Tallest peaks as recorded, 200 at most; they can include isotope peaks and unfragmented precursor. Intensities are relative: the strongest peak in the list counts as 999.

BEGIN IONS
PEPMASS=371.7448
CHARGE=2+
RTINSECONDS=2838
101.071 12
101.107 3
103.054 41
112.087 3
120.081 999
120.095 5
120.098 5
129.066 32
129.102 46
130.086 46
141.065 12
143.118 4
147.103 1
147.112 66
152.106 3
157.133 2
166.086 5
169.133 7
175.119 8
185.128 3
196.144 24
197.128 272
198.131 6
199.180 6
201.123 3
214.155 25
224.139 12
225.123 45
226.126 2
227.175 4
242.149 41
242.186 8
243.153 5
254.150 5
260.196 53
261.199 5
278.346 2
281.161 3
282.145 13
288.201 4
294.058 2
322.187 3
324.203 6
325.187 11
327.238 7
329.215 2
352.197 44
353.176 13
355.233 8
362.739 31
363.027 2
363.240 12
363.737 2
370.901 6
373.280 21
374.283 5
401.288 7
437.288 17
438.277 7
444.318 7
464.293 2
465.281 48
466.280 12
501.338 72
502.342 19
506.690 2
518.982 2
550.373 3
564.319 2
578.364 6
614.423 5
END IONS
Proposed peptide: QLGAILK (very likely)
PTMs: none
Formula: C34H63N9O9
Monoisotopic mass: 741.4749 Da
Backbone bonds with an ion: 5 of 6
Protein: Malonyl-CoA-acyl carrier protein transacylase, mitochondrial (MCAT, Q8IVS2)
Protein positions: 353-359
Organism: Homo sapiens
Measured neutral mass: 741.475 Da
Order taken from the database: A4-I5
Fragment matches: 101.07 a1, 101.11 Imm-K, 129.10 y1-H2O, 130.09 y1-NH3, 147.11 y1, 214.16 a2, 224.14 b2-H2O, 225.12 b2-NH3, 226.13 b2-NH3 M+1, 242.15 b2, 242.19 y2-H2O, 243.15 b2 M+1, 260.20 y2, 261.20 y2 M+1, 281.16 b3-H2O, 282.15 b3-NH3, 352.20 b4-H2O, 353.18 b4-NH3, 355.23 int. LGAI, 362.74 precursor-H2O++, 363.24 precursor-H2O++ M+1, 444.32 y4, 465.28 b5-H2O, 466.28 b5-H2O M+1, 501.34 y5, 502.34 y5 M+1, 578.36 b6-H2O, 614.42 y6

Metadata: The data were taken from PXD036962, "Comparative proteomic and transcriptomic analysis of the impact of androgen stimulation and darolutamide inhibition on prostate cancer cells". Organism of origin: Homo sapiens. Conditions of this sample: strain: VCaP; material: prostate cancer cell line. Enzymatic digestion was performed using trypsin. Mass spectrometer Q Exactive Plus, fragmentation HCD.